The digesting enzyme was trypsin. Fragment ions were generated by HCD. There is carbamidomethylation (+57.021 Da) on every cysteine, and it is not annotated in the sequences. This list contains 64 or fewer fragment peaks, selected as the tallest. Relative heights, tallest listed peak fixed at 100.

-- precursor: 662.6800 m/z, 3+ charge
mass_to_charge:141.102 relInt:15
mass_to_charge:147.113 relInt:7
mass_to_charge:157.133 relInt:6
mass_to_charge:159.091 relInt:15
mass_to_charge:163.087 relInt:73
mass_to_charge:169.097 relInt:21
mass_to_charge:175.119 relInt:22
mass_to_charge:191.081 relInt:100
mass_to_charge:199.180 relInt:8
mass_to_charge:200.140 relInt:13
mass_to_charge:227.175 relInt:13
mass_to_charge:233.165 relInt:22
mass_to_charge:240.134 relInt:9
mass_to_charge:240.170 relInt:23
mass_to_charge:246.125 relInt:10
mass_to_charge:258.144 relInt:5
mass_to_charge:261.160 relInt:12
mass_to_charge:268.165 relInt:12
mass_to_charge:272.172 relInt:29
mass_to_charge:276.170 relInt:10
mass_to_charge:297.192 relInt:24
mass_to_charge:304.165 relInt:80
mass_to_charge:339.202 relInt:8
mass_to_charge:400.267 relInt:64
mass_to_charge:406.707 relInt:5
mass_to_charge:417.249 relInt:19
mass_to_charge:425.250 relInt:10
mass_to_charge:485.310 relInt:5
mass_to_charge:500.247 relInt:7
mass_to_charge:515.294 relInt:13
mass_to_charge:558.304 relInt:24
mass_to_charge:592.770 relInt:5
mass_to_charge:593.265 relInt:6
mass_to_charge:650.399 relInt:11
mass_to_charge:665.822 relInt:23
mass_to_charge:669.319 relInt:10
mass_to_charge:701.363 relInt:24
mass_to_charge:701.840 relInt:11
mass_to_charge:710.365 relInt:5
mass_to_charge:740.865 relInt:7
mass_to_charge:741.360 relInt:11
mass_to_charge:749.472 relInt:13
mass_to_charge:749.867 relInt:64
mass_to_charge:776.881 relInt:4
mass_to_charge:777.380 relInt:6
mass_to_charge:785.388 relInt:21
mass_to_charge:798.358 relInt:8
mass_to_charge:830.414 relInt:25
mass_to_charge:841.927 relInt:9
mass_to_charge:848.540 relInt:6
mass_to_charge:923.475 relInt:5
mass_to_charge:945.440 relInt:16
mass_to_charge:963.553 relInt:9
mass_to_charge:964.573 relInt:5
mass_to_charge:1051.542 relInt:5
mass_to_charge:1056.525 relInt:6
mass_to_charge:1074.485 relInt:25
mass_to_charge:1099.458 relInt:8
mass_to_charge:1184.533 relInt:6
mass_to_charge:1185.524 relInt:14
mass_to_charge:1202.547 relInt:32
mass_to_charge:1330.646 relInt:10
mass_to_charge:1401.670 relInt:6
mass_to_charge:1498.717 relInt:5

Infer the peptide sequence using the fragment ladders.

With m/z 662.6800 and charge 3+, the precursor has a neutral mass of 1985.018 Da.

Reading from the C-terminal end, the y series starts at water plus a proton (19.018):
y1 175.119: +156.101 = R
y2 272.172: +97.053 = P
y3 400.267: +128.095 = K
y4 515.294: +115.027 = D
y6 830.414: +315.120 = a gap (could be E + W, in either order)
y7 945.440: +115.026 = D
y8 1074.485: +129.045 = E
y9 1202.547: +128.062 = Q
y10 1330.646: +128.099 = K
y11 1401.670: +71.024 = A
y12 1498.717: +97.047 = P
Remainder from the last y ion to MH+: 487.31 = a gap that this step does not resolve

Here is the b series, read from the N-terminus and starting from a proton (1.007):
b1 191.081: +190.074 = F with the terminal +43.01
b2 304.165: +113.084 = L/I
b3 417.249: +113.084 = L/I

b 417.249 plus y 1498.717 differs from the neutral mass plus two protons by 71.07 = A

Putting the steps together: [Carbamyl]-FLLAPAKQED[gap 315.120]DKPR. This is not a full sequence. L = Leu or Ile.

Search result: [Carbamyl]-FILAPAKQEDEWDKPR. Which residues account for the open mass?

The gap of 315.120 is EW, calculated 315.122.
Calculated mass 1985.001 Da; observed 1985.018 Da.

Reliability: 90%
Fragment assignments: internal AP-CO at 141.102, immonium W at 159.091, a1 at 163.087, internal AP at 169.097, y1 at 175.119, b1 at 191.081, internal IL-CO at 199.180, internal AK at 200.140, internal IL at 227.175, internal APA at 240.134, y2 at 272.172, a2 at 276.170, internal PAK at 297.192, b2 at 304.165, y3 at 400.267, y6-H2O(2+) at 406.707, b3 at 417.249, internal PAKQ at 425.250, y4 at 515.294, y9-H2O(2+) at 592.770, y9-NH3(2+) at 593.265, y10(2+) at 665.822, internal PAKQED at 669.319, y12-H2O(2+) at 740.865, y12-NH3(2+) at 741.360, y12(2+) at 749.867, y13(2+) at 785.388, y6 at 830.414, y14(2+) at 841.927, y7 at 945.440, y8 at 1074.485, y9-H2O at 1184.533, y9-NH3 at 1185.524, y9 at 1202.547, y10 at 1330.646, y11 at 1401.670, y12 at 1498.717